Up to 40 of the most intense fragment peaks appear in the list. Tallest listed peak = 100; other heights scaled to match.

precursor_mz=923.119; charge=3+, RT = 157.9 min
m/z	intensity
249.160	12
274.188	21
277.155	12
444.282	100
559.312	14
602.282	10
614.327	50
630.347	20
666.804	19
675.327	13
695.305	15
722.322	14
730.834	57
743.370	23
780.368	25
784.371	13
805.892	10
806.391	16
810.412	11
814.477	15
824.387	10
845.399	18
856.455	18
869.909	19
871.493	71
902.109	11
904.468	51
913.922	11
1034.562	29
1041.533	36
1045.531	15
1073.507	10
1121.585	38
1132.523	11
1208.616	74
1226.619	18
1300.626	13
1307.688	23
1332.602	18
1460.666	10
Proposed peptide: APM[Oxidation]FNADRVNAEQVSSYGALADPSLK, probability 99%
Molecular formula: C119H187N33O41S | Theoretical neutral mass: 2766.3283 Da | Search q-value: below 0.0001 | Measured neutral mass: 2766.335 Da | Stretches of unproven order: A1-M3, F4-N10, A19-L20, P23-K26
Peaks accounted for: 444.282 is y(4)+, 1208.616 is y(12)+, 871.493 is y(9)+, 730.834 is b(13)++, 1121.585 is y(11)+, 1034.562 is y(10)+, 780.368 is b(14)++, 1307.688 is y(13)+, 630.347 is y(6)+, 666.804 is b(12)++, 1332.602 is b(12)+, 1226.619 is y(23)++, 814.477 is y(8)+, 722.322 is b(13)-NH3++, 559.312 is y(5)+, 1132.523 is b(10)+, 1460.666 is b(13)+, 602.282 is b(11)++

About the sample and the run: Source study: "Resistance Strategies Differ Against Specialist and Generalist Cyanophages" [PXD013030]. Sample details: organism: Synechococcus; treatment: cyanophage infection. Proteolytic enzyme: trypsin. Mass spectrometer Q Exactive, fragmentation HCD.